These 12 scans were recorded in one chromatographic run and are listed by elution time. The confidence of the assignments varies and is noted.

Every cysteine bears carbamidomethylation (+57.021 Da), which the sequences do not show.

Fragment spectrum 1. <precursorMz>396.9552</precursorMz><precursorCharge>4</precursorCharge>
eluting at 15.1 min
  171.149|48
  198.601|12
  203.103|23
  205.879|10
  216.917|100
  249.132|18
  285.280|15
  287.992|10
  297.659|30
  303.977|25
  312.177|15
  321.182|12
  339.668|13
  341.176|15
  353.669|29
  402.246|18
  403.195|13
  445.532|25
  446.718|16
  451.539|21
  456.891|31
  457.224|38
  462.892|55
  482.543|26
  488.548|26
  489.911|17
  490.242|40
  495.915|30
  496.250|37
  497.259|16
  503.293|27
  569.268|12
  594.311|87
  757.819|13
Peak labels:
497.259: y4
249.132: y4^2
594.311: y5 +P
297.659: y5^2
341.176: y6^2 +S
462.892: y12^3
495.915: y13^3 +V
496.250: b9^2
171.149: a2
What it could be:
- VVGPREEHSPHRQG: 0.90
Backbone bonds with an ion: 5 of 13; Species: Bos taurus

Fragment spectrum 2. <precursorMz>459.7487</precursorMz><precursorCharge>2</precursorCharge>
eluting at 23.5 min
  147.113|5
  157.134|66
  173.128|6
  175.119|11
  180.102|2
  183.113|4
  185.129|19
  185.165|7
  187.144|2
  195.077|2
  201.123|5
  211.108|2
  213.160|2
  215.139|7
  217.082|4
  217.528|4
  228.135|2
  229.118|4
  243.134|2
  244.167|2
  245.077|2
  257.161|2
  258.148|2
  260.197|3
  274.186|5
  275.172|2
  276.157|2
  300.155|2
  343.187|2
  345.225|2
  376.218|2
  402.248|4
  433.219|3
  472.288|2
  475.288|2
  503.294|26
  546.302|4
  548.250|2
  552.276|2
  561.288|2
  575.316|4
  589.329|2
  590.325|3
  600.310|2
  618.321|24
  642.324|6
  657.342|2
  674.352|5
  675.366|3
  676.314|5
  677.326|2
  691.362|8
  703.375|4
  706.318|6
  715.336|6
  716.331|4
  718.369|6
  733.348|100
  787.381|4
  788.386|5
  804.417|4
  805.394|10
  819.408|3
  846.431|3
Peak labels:
147.113: y1 +K
275.172: y3 +GA
376.218: y4 +T
475.288: y5 +V
691.362: y7 +TD
228.135: b2 +IN
201.123: y2-NH3
257.161: y3-H2O
258.148: y3-NH3
180.102: y4-NH3^2
788.386: y8-NH3
211.108: b2-NH3
What it could be:
- INTDVTGAK: 0.90
Backbone bonds with an ion: 5 of 8; Species: Bos taurus

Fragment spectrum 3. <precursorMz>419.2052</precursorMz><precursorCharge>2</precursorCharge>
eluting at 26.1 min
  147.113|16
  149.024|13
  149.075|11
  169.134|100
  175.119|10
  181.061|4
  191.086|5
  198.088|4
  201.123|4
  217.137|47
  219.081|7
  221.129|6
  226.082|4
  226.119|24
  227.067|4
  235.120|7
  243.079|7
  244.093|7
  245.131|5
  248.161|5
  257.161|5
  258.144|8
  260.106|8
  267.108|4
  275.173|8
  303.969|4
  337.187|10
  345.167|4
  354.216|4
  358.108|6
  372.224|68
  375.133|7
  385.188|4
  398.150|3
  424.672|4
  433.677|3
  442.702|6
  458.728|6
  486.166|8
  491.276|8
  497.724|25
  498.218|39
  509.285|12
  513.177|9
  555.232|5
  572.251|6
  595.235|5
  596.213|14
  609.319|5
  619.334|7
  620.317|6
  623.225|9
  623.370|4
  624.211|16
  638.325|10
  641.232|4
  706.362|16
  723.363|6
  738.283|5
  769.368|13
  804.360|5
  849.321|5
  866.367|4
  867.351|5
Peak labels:
147.113: y1 +K
248.161: y2 +T
619.334: y5 +LEE
706.362: y6 +S
219.081: b2 +MS
191.086: a2
What it could be:
- MSLEETK: 0.90
Backbone bonds with an ion: 4 of 6; Species: Bos taurus
Probable co-eluting peptide: LMQDMEHPQK, 3+, precursor 419.53. Ions: b2 245.131, y2 275.173, y3 372.224, y4 509.285, y5 638.325, y6 769.368

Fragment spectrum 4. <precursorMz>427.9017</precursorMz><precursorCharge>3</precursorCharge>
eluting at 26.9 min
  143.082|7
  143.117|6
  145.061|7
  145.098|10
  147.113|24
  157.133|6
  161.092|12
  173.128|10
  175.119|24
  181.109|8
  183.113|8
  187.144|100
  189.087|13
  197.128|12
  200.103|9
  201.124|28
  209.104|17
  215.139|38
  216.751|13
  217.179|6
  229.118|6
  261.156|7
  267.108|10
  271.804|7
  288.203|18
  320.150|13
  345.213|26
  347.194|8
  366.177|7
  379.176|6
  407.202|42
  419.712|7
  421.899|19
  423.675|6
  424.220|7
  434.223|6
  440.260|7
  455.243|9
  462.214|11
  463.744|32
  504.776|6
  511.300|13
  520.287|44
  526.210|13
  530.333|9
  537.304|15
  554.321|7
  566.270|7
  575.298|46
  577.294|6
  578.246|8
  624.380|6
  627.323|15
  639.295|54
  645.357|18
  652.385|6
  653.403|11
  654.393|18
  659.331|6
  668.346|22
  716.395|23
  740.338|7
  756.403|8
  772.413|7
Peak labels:
175.119: y1 +R
407.202: y6^2
463.744: y7^2 +L
520.287: y8^2 +L
347.194: y8^3
215.139: a2
421.899: prec-H2O^3
What it could be:
- EILLHESERR: 0.90
Backbone bonds with an ion: 4 of 9; Species: Bos taurus

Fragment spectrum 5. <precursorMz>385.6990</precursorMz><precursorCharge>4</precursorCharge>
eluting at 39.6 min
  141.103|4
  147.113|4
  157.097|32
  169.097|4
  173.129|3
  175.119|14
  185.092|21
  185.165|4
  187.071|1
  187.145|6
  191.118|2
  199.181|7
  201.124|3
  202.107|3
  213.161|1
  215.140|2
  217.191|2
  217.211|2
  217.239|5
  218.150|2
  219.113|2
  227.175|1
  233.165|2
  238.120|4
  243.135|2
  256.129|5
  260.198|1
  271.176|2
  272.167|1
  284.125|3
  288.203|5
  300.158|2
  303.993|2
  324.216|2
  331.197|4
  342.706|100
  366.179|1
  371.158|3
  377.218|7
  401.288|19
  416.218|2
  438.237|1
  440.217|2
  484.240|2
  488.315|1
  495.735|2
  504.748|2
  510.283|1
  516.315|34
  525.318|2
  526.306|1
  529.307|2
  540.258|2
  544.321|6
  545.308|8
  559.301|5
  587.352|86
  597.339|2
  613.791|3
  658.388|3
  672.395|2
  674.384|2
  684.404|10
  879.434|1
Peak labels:
147.113: y1 +K
218.150: y2 +A
525.318: y5 +GHL
879.434: y8 +GCH
440.217: y8^2
540.258: y10^2 +AE
613.791: y11^2 +F
201.124: b2 +VT
495.735: y9-H2O^2
173.129: a2
What it could be:
- VTIFAEGCHGHLAK: 0.90
Backbone bonds with an ion: 7 of 13; Species: Bos taurus
Probable co-eluting peptide: SPADLIR, 2+, precursor 386.22. Ions: y1 175.119, b2 185.092, b3 256.129, y2 288.203, b4 371.158, y3 401.288, b5 484.240, y4 516.315, y5 587.352, y6 684.404

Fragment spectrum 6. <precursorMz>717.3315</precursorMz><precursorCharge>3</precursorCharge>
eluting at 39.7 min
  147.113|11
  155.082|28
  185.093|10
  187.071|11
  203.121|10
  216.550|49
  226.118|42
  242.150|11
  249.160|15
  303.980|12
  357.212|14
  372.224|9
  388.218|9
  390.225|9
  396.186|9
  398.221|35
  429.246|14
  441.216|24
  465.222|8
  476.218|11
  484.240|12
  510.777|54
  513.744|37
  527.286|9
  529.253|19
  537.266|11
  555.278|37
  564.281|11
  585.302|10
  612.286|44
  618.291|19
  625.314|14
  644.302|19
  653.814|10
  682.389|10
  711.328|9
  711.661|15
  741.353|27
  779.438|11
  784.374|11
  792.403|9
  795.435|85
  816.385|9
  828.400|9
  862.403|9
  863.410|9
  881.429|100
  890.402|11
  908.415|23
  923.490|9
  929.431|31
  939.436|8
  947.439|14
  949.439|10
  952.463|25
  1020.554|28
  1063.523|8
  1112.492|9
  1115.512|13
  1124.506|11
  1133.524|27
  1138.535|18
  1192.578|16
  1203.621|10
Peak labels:
644.302: y6
862.403: y8 +FA
949.439: y9 +S
1112.492: y10 +Y
947.439: y17^2
711.328: prec-H2O^3
711.661: prec-NH3^3
863.410: y8 13C
What it could be:
- QQQM[Oxidation]VAAHQYSFAPDGEAR: 0.90
Backbone bonds with an ion: 5 of 18; Species: Bos taurus

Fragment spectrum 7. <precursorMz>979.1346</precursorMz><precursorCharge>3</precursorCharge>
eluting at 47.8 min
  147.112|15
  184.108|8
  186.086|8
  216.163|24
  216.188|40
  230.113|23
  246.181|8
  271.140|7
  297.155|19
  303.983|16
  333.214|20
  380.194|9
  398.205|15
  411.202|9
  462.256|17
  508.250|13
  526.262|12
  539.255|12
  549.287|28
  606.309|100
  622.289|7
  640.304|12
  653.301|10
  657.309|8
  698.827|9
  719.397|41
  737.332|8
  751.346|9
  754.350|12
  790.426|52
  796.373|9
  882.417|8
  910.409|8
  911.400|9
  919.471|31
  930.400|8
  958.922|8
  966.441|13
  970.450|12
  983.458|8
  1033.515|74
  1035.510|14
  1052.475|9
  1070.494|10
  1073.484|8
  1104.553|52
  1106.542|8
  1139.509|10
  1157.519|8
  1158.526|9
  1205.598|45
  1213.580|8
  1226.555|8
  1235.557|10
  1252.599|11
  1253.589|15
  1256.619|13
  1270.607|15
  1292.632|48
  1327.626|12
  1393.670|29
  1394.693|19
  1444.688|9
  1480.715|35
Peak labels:
147.112: y1 +K
246.181: y2 +V
333.214: y3 +S
462.256: y4 +E
549.287: y5 +S
606.309: y6 +G
719.397: y7 +L
790.426: y8 +A
919.471: y9 +E
1033.515: y10 +N
1104.553: y11 +A
1205.598: y12 +T
1292.632: y13 +S
1393.670: y14 +T
1480.715: y15 +S
230.113: b3 +GAT
398.205: b5 +PA
526.262: b6 +Q
640.304: b7 +N
882.417: b9 +QN
983.458: b10 +T
1070.494: b11 +S
1157.519: b12 +S
1270.607: b13 +L
1327.626: b14 +G
796.373: y16-NH3^2
380.194: b5-H2O
508.250: b6-H2O
622.289: b7-H2O
751.346: b8-NH3
966.441: b10-NH3
1052.475: b11-H2O
1139.509: b12-H2O
1252.599: b13-H2O
1253.589: b13-NH3
186.086: int(GQ)
297.155: int(PAQ)
411.202: int(PAQN)
539.255: int(PAQNQ)
653.301: int(PAQNQN)
1158.526: b12 13C
What it could be:
- GATPAQNQNTSSLGQSTSTANEALGSESVK: 0.99
Backbone bonds with an ion: 25 of 29; Species: Bos taurus

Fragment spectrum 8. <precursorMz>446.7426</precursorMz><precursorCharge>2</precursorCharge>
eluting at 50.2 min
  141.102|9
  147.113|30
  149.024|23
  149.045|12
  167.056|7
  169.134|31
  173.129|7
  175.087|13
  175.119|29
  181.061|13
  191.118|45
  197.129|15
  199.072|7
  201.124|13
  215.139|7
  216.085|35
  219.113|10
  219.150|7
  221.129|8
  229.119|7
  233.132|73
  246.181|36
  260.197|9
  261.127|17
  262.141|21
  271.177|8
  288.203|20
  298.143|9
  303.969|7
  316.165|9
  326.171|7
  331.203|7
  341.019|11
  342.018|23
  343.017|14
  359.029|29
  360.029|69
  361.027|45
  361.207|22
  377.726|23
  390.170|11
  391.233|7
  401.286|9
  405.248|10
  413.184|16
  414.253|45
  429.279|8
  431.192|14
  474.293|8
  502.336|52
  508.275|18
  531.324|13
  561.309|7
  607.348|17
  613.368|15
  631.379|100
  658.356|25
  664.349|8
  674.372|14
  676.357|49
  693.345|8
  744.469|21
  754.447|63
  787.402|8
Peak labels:
147.113: y1 +K
262.141: y2 +D
361.207: y3 +V
508.275: y4 +F
607.348: y5 +V
What it could be:
- GDIVFVDK: 0.90
Backbone bonds with an ion: 5 of 7; Species: Bos taurus
Probable co-eluting peptide: M[Oxidation]LETILR, 2+, precursor 446.25. Ions: y1 175.119, b2 261.127, y2 288.203, b3 390.170, y3 401.286, y4 502.336, y5 631.379

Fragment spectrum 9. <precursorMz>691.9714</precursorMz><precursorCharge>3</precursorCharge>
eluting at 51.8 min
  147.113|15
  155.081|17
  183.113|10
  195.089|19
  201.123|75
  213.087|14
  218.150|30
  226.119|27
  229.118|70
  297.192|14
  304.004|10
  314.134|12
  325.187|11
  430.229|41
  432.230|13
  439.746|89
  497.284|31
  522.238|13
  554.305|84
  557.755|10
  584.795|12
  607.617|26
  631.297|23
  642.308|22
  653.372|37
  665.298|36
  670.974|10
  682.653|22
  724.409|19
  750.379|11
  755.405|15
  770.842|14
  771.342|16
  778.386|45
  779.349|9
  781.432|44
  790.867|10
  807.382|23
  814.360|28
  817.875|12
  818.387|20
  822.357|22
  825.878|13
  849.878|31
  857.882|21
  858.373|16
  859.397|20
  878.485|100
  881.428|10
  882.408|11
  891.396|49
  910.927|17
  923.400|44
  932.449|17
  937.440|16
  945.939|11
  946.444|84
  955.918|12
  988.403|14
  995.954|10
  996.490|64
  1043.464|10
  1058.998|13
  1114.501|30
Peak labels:
147.113: y1 +K
770.842: y13^2
814.360: y14^2 +S
849.878: y15^2 +A
923.400: y16^2 +M[Oxidation]
229.118: b2 +VE
817.875: y15-CH4SO^2
891.396: y16-CH4SO^2
988.403: b9-NH3
201.123: a2
771.342: y13^2 13C
What it could be:
- VEM[Oxidation]ASGEERAEALEM[Oxidation]MMK: 0.30
- VEM[Oxidation]ASGEERAEALEMM[Oxidation]MK: 0.20
- VEM[Oxidation]ASGEERAEALEMMM[Oxidation]K: 0.15
- VEMASGEERAEALEM[Oxidation]M[Oxidation]MK: 0.10

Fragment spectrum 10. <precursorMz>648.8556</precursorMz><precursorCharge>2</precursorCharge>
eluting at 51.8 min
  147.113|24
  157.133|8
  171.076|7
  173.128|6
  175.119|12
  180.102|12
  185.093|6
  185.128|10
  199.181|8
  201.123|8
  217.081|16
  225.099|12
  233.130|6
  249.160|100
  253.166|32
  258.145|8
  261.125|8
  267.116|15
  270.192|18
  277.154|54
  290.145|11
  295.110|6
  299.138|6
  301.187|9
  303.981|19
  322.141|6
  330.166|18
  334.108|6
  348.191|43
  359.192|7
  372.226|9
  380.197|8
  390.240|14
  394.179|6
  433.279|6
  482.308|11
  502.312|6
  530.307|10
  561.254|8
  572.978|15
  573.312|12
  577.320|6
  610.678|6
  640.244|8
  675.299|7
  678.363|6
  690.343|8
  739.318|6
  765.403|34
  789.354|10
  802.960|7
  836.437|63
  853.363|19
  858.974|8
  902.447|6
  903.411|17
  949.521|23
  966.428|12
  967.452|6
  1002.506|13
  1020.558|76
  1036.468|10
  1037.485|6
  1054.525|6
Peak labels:
147.113: y1 +K
577.320: y5
678.363: y6 +T
765.403: y7 +S
836.437: y8 +A
949.521: y9 +I
1020.558: y10 +A
277.154: b2 +YI
348.191: b3 +A
359.192: y3-H2O
249.160: a2
157.133: int(IA-CO)
173.128: int(TV-CO)
185.128: int(IA)
201.123: int(TV)
330.166: int(TVE)
What it could be:
- YIAIASTTVETK: 0.99
Backbone bonds with an ion: 7 of 11; Species: Bos taurus

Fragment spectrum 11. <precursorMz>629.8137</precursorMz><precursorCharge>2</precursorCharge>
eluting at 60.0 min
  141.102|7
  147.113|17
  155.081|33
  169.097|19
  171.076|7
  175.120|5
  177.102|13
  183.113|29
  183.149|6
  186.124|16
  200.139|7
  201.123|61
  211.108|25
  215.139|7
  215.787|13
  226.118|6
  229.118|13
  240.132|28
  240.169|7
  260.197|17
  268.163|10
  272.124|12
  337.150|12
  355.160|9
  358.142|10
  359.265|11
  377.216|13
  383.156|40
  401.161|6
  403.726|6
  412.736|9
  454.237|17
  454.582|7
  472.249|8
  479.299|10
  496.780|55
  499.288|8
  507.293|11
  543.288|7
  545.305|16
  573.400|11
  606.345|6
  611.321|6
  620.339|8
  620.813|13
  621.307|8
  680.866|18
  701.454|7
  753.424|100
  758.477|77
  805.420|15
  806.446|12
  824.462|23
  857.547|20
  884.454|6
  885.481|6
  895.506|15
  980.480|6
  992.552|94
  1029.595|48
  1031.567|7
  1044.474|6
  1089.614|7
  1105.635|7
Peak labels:
147.113: y1 +K
606.345: y6
884.454: y8 +MF
211.108: b2-NH3
358.142: b3-NH3
200.139: a2
What it could be:
- QVM[Oxidation]MFSATLSK: 0.90
Backbone bonds with an ion: 3 of 10; Species: Bos taurus
Probable co-eluting peptide: GPLPAAPLAAPER, 2+, precursor 630.36. Ions: b2 155.081, y1 175.120, b3 268.163, y4 472.249, b6 507.293, y5 543.288, y7 753.424, y8 824.462, y10 992.552, y11 1105.635

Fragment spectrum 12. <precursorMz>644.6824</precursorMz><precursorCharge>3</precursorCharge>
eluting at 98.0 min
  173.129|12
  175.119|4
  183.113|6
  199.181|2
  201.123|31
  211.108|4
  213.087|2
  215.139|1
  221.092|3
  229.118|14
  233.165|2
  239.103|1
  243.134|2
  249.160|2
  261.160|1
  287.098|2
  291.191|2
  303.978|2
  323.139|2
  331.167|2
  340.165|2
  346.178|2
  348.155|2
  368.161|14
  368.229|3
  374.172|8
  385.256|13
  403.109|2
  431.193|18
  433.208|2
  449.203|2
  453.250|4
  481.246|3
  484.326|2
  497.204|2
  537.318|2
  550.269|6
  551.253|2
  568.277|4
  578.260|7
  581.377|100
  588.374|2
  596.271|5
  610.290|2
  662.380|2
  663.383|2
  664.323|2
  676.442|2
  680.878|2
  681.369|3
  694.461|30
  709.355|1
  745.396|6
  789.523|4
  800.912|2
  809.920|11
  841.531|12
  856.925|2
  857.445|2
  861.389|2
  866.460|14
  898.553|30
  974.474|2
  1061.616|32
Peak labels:
588.374: y6
680.878: y13^2
745.396: y14^2 +E
809.920: y15^2 +E
866.460: y16^2 +I
201.123: b2 +SL
800.912: y15-H2O^2
183.113: b2-H2O
664.323: b12-NH3^2
173.129: a2
What it could be:
- SLIEESERLATDALGTVK: 0.90
Backbone bonds with an ion: 5 of 17; Species: Bos taurus
Probable co-eluting peptide: EVYGFLPVPLR, 2+, precursor 645.37. Ions: y1 175.119, b2 229.118, y3 385.256, b4 449.203, y4 484.326, y5 581.377, b5 596.271, y6 694.461, b6 709.355, y7 841.531, y8 898.553, y9 1061.616

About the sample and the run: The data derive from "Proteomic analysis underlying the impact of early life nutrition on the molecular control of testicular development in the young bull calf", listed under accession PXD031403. The specimen is from Bos taurus. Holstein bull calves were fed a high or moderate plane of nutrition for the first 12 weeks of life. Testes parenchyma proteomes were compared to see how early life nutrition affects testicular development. Recorded for this sample: material: testes parenchyma. Digestion enzyme: trypsin. MS/MS on Q Exactive, fragmentation by HCD.